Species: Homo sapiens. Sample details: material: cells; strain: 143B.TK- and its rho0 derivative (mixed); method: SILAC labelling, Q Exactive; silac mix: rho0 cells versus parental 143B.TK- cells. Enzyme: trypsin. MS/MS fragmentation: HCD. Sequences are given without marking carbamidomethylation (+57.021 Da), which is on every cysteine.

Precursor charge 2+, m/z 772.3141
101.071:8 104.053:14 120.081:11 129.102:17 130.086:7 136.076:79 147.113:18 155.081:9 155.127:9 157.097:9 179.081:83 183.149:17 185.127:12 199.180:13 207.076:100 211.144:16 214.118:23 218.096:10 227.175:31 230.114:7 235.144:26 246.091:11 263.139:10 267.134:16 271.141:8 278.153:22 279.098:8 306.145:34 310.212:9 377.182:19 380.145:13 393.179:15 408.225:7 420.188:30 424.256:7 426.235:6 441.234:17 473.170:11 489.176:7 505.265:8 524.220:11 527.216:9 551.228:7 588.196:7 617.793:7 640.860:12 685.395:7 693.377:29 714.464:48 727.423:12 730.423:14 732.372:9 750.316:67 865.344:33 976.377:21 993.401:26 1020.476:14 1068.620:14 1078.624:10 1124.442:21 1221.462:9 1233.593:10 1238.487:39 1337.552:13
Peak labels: 101.071 -> imm. Q; 104.053 -> imm. M; 129.102 -> y1-H2O+; 130.086 -> y1-NH3+; 136.076 -> imm. Y; 147.113 -> y1+; 179.081 -> a1+; 207.076 -> b1+; 214.118 -> int. VN; 218.096 -> int. NM-CO; 246.091 -> int. NM; 278.153 -> y2+; 306.145 -> b2+; 393.179 -> y3+; 420.188 -> b3+; 473.170 -> int. DPEM; 489.176 -> int. NMQD; 524.220 -> y4+; 551.228 -> b4+; 750.316 -> y6+; 865.344 -> y7+; 976.377 -> y8-NH3+; 993.401 -> y8+; 1124.442 -> y9+; 1221.462 -> y10-NH3+; 1238.487 -> y10+; 1337.552 -> y11+
Ranking:
1) (carb)-YVNMQDPEMDMK | secure, 99%
Formula: C63H98N16O23S3
Matched intensity: 60%
Bonds covered: 10 of 11
Organism: Homo sapiens